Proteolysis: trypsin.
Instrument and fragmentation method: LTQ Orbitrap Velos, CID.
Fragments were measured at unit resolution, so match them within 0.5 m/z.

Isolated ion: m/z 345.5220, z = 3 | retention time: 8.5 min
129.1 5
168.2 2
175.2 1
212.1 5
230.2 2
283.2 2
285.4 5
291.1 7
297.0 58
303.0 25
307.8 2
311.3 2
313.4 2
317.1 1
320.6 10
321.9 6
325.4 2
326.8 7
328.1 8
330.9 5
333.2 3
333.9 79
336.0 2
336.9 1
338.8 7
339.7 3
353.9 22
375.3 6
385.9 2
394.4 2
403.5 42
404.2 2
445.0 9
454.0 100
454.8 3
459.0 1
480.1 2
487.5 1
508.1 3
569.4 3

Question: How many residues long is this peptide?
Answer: Residue count: 10.

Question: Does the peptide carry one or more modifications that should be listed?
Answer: Negative.

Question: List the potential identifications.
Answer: GATVHGHSLR
Certainty: very strong, 98%

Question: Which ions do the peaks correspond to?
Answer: 454.0 (y8^2+); 403.5 (y7^2+); 303.0 (y8^3+); 353.9 (y6^2+); 320.6 (y9-H2O^3+); 445.0 (y8-H2O^2+); 375.3 (y3); 212.1 (b3-H2O); 285.4 (y5^2+); 330.9 (b7^2+); 129.1 (b2); 569.4 (y5); 311.3 (b4-H2O); 230.2 (b3)

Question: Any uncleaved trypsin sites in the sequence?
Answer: Missed sites: 0.